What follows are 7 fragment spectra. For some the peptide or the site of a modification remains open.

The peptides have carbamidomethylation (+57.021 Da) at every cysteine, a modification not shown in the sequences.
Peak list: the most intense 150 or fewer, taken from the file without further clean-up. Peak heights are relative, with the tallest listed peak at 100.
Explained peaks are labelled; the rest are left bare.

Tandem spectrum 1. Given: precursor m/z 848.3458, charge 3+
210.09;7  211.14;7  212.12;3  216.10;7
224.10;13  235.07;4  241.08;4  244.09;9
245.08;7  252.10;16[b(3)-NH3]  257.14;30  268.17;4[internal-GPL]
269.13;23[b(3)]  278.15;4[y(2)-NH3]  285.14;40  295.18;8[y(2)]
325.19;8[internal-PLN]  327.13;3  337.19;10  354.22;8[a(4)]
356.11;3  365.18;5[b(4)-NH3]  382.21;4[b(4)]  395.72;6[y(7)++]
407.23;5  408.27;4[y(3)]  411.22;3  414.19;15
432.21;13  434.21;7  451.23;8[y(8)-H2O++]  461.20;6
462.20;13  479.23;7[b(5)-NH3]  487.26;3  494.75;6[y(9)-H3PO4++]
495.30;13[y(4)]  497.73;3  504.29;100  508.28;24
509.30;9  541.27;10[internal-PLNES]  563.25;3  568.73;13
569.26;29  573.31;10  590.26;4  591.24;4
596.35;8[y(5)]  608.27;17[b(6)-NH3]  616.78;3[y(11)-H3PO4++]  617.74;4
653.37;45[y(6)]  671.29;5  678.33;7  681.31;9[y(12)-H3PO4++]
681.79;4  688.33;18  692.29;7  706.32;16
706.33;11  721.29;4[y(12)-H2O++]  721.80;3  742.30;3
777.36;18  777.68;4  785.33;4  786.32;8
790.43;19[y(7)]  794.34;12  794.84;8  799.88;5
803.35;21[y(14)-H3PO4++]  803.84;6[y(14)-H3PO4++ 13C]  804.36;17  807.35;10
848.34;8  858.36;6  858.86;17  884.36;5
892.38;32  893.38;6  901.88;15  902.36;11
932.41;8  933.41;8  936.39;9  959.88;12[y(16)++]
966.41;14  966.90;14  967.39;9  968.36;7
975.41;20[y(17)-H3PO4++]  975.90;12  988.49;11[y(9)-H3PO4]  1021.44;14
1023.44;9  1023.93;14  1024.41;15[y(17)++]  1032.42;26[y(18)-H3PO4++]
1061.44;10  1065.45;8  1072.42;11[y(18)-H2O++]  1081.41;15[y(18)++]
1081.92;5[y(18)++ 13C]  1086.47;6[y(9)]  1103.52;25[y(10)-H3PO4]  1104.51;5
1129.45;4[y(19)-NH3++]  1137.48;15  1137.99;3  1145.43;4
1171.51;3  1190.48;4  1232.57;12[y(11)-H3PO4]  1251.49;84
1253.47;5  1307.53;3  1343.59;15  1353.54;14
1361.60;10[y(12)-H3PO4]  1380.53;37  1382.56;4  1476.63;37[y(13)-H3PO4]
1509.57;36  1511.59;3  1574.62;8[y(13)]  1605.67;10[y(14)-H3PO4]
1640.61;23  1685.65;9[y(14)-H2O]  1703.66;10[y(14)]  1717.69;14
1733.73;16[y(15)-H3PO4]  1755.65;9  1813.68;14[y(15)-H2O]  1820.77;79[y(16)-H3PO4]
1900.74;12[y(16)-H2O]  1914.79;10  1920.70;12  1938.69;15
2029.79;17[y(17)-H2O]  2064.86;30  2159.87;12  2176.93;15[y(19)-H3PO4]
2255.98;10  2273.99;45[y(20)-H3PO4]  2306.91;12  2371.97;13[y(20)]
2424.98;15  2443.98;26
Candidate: NGPLNESQEDEEDS[+79.9663]EHGTSLNR[+6.0201] (0.99)
PTMs: phosphorylation on S14 and a heavy SILAC label on R22
Precursor mass error: -1.3 ppm
Intensity explained: 37%
Cleavages seen: 14 of 21
Organism: Homo sapiens

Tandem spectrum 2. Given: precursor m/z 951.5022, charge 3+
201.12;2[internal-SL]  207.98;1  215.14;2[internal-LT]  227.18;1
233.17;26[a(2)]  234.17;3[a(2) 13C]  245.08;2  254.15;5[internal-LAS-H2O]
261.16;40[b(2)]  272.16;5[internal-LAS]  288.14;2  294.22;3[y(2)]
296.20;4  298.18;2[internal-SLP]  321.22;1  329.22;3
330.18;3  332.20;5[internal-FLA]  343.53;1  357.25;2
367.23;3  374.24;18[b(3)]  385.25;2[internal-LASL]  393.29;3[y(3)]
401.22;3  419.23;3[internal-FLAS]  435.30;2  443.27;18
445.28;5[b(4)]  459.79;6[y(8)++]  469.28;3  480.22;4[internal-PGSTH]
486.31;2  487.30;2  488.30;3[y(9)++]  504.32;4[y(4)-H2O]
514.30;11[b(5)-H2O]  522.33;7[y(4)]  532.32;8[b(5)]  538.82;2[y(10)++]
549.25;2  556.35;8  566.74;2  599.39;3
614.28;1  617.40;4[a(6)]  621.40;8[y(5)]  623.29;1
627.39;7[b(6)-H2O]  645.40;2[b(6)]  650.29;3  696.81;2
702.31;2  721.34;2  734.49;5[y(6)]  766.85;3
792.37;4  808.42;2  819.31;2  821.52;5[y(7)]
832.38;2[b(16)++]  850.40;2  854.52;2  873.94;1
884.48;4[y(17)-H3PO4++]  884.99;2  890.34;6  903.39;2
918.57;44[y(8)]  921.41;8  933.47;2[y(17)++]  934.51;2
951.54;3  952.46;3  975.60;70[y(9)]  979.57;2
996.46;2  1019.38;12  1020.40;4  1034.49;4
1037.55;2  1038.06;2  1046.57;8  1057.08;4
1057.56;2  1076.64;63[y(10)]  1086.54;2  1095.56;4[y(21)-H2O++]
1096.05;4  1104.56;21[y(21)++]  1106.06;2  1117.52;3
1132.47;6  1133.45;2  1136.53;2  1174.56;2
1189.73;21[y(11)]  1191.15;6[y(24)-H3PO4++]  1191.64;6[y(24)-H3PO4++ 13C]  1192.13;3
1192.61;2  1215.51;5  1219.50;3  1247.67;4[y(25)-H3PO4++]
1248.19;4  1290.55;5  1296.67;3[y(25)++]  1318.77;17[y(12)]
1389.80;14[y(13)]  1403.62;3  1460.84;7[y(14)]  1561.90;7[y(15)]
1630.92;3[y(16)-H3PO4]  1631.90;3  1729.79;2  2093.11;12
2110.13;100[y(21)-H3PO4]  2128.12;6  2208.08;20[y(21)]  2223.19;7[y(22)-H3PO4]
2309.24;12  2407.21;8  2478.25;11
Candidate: LFLASLPGSTHS[+79.9663]TAAELTGPSLVEVLR[+6.0201] (0.85) / LFLASLPGSTHST[+79.9663]AAELTGPSLVEVLR[+6.0201] (0.10)
PTMs: phosphorylation on S12 and a heavy SILAC label on R27
Precursor mass error: +0.7 ppm
Intensity explained: 70%
Cleavages seen: 20 of 26
Organism: Homo sapiens

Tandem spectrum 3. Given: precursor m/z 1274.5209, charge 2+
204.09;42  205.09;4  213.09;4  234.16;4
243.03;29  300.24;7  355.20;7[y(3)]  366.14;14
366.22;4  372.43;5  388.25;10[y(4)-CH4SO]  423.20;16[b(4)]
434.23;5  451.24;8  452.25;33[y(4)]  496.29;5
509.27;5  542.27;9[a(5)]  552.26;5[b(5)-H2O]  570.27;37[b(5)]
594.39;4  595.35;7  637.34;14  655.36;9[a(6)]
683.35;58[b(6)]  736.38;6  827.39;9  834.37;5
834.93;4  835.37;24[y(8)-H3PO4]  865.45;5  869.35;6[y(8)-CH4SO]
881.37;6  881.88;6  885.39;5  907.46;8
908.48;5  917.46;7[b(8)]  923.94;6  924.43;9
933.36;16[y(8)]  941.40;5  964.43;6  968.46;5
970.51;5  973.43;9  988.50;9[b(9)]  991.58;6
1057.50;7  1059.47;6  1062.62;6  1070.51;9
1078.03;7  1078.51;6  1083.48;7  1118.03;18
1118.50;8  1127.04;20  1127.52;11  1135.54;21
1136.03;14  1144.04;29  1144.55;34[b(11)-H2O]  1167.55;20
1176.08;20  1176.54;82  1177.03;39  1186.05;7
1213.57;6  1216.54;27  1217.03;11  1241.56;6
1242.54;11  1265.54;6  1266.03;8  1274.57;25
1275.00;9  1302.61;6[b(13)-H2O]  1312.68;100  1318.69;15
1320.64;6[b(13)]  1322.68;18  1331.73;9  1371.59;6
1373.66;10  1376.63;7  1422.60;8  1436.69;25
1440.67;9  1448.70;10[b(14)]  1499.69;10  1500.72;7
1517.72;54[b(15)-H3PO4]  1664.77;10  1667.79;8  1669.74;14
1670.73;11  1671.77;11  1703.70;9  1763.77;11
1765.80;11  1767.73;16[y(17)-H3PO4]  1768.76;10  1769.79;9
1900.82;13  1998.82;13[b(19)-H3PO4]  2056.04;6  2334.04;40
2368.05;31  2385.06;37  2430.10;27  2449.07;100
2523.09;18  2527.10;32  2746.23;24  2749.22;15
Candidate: DGLHFLPHASSSAQS[+79.9663]PCGS[+79.9663]PGM[+15.9949]K[+4.0251] (0.90)
PTMs: phosphorylation on S15, phosphorylation on S19, oxidation on M22 and a SILAC label on K23
Precursor mass error: +0.4 ppm
Intensity explained: 22%
Cleavages seen: 10 of 22
Organism: Homo sapiens

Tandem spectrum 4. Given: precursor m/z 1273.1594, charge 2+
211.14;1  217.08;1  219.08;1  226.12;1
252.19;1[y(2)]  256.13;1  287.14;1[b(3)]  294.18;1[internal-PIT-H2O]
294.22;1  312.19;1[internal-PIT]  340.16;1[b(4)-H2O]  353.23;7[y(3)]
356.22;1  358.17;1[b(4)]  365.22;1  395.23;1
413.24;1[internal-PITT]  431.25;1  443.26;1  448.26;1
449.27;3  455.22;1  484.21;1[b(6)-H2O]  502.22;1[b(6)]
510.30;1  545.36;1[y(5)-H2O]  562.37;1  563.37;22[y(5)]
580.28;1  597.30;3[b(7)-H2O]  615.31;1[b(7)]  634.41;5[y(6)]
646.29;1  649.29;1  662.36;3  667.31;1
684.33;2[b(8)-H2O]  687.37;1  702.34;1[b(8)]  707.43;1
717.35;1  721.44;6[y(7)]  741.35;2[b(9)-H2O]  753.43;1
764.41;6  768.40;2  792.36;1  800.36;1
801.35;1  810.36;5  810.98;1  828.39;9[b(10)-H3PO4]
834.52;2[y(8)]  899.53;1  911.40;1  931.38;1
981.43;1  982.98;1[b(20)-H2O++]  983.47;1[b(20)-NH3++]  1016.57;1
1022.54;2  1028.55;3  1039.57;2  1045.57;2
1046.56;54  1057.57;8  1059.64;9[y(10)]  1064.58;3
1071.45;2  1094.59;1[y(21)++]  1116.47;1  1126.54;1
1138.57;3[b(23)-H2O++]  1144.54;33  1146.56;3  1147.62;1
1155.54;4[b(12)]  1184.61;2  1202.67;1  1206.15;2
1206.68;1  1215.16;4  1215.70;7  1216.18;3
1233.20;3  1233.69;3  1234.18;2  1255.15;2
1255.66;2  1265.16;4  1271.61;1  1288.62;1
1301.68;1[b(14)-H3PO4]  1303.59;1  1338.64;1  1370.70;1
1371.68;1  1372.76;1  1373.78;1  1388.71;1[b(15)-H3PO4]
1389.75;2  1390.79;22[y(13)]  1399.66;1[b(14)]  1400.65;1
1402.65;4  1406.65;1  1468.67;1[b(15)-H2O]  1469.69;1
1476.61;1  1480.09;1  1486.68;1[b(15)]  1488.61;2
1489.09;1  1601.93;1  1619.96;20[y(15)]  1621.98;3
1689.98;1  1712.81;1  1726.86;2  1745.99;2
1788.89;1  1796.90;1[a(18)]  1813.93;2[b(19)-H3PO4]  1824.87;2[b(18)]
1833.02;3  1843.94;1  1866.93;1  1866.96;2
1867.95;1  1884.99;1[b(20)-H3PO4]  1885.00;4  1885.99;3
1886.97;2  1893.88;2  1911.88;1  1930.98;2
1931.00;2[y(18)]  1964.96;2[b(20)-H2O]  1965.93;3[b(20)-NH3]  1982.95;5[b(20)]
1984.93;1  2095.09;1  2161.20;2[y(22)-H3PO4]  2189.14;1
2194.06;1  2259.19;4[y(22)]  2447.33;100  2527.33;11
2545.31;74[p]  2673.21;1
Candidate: TGQAGSLSGS[+79.9663]PK[+4.0251]PFSPQLSAPITTK[+4.0251] (0.95)
PTMs: phosphorylation on S10, a SILAC label on K12 and a SILAC label on K25
Precursor mass error: -1.3 ppm
Intensity explained: 39%
Cleavages seen: 15 of 24
Organism: Homo sapiens

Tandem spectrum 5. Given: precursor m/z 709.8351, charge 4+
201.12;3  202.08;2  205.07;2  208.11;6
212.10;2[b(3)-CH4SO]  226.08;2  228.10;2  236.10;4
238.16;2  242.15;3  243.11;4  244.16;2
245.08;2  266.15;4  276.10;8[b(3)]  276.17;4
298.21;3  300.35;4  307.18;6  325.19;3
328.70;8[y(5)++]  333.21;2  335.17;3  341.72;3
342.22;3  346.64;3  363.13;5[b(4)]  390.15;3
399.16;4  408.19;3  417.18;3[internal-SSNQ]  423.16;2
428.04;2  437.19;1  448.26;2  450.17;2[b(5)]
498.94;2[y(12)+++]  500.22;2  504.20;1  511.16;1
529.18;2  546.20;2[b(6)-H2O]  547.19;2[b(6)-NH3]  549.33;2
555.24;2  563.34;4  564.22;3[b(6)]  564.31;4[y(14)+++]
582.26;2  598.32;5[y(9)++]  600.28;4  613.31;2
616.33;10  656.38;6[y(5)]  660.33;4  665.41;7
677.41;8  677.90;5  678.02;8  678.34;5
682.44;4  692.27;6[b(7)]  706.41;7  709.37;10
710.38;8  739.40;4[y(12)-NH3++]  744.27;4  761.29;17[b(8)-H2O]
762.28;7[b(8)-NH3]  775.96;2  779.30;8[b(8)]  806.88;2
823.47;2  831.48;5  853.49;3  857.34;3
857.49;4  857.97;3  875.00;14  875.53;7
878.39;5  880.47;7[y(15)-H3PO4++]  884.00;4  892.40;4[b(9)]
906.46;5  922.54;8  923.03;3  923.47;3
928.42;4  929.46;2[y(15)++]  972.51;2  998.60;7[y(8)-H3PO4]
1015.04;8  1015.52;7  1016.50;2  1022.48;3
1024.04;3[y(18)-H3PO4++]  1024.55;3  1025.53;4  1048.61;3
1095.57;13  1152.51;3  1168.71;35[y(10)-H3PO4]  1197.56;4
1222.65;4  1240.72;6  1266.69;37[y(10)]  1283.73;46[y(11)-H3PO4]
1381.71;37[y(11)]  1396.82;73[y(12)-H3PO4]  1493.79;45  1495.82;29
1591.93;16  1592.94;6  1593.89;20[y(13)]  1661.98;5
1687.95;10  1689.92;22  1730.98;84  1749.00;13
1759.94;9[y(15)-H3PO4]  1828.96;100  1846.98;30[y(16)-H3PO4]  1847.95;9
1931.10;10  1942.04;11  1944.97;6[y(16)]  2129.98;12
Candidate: AGM[+15.9949]SSNQSISS[+79.9663]PVLDAVPR[+6.0201]T[+79.9663]PSR[+6.0201]ER[+6.0201] (0.95)
PTMs: oxidation on M3, phosphorylation on S11, a heavy SILAC label on R19, phosphorylation on T20, a heavy SILAC label on R23 and a heavy SILAC label on R25
Precursor mass error: -0.3 ppm
Intensity explained: 37%
Cleavages seen: 15 of 24
Organism: Homo sapiens

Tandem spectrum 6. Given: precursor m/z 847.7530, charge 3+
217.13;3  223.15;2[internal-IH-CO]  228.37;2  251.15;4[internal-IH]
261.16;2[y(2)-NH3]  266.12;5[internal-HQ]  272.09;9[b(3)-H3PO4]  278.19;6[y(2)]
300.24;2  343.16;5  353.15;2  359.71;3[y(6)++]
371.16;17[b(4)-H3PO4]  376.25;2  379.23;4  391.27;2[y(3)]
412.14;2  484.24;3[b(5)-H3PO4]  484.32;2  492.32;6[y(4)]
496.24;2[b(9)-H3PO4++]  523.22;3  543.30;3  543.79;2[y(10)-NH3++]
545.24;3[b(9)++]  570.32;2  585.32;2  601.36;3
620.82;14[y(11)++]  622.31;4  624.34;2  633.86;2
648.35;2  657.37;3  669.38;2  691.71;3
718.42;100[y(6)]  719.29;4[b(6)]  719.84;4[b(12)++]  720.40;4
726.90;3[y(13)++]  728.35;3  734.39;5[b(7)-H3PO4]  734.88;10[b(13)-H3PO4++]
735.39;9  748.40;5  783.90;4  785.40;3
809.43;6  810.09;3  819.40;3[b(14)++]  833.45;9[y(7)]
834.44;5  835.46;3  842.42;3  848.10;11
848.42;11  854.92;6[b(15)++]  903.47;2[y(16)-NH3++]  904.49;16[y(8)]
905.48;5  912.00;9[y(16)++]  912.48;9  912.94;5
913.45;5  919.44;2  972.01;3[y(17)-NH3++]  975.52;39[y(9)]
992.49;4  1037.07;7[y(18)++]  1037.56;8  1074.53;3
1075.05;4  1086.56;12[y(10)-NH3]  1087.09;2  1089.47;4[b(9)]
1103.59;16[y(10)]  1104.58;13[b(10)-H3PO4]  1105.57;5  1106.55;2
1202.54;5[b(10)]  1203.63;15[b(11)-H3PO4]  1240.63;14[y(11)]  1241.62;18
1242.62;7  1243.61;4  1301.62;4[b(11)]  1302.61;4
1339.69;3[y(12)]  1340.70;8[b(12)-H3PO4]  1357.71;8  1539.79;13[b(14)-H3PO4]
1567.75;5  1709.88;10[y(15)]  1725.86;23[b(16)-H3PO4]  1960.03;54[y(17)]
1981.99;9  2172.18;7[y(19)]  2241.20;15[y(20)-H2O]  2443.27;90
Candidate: S[+79.9663]DSVIHLQEIVHQAADPETLPR[+6.0201] (0.70) / SDS[+79.9663]VIHLQEIVHQAADPETLPR[+6.0201] (0.30)
Organism: Homo sapiens

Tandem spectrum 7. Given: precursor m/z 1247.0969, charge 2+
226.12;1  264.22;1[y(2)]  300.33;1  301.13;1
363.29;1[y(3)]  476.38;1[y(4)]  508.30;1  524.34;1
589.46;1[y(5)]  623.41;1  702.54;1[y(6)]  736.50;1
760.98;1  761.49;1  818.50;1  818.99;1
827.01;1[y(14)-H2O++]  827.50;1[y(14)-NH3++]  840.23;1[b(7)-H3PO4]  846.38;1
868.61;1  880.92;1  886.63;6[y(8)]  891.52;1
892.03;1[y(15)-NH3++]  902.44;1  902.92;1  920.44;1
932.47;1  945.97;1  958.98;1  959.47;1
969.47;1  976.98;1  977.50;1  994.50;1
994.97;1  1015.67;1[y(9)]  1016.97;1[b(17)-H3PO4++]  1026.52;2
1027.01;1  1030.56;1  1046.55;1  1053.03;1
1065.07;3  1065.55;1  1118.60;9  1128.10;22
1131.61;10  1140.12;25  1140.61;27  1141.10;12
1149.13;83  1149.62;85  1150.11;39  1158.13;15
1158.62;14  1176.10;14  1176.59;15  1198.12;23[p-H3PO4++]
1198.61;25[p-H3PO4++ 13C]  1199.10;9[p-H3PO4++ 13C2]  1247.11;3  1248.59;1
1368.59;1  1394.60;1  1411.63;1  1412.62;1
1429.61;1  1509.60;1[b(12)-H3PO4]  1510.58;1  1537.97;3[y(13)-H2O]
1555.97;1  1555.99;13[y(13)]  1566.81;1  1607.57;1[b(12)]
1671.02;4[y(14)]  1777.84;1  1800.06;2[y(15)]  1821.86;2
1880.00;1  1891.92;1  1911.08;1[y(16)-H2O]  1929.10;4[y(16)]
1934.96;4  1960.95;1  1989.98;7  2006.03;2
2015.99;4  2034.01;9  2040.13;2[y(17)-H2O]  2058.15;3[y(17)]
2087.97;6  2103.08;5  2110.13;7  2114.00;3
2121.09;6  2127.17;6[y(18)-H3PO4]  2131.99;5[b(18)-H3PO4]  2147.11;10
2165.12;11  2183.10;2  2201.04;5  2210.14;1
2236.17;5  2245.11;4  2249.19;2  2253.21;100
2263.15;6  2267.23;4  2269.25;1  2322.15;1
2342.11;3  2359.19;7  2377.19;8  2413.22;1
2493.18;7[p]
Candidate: T[+79.9663]SS[+79.9663]EEEDSR[+6.0201]R[+6.0201]EEPSLLLVLK[+4.0251] (0.50) / T[+79.9663]S[+79.9663]SEEEDSR[+6.0201]R[+6.0201]EEPSLLLVLK[+4.0251] (0.35) / TS[+79.9663]S[+79.9663]EEEDSR[+6.0201]R[+6.0201]EEPSLLLVLK[+4.0251] (0.10)
Organism: Homo sapiens

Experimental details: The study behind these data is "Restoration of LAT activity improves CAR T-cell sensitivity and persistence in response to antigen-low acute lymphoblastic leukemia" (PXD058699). Sample from Homo sapiens. The protein sample was treated with trypsin for digestion. Instrument used: Q Exactive HF-X. Processing: isotope clusters collapsed and converted to charge 1; other peaks left as measured.